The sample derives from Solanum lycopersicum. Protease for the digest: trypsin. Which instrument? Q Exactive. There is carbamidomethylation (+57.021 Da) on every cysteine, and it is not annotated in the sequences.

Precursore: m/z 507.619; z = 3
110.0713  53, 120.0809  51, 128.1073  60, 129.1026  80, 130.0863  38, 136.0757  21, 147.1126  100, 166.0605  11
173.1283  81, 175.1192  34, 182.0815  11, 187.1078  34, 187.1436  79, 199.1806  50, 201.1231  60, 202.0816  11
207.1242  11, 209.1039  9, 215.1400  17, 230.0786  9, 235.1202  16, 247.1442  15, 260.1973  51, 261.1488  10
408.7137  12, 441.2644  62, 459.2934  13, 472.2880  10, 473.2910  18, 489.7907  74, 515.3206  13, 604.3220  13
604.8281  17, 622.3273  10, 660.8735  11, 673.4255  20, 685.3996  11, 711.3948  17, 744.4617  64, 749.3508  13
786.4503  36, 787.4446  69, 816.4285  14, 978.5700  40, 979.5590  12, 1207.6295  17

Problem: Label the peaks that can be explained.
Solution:
* 110.07 = imm(H)
* 129.10 = y(1)-H2O
* 130.09 = y(1)-NH3
* 147.11 = y(1)
* 173.13 = a(2)
* 187.14 = int. TI-CO
* 201.12 = b(2)
* 202.08 = int. DN-CO
* 207.12 = int. PH-CO
* 209.10 = int. HA
* 215.14 = int. TI
* 230.08 = int. DN
* 235.12 = int. PH
* 260.20 = y(2)
* 441.26 = y(8)++
* 459.29 = y(4)
* 489.79 = y(9)++
* 604.32 = y(11)++
* 604.83 = y(11)++ isotope
* 622.33 = b(6)-H2O
* 660.87 = y(12)++
* 673.43 = y(6)
* 711.39 = y(13)++
* 744.46 = y(7)
* 978.57 = y(9)
* 1207.63 = y(11)

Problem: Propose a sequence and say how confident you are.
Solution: VTIDNPHATIAQLK
Confidence: almost certain, 99%
Other possibilities: nothing close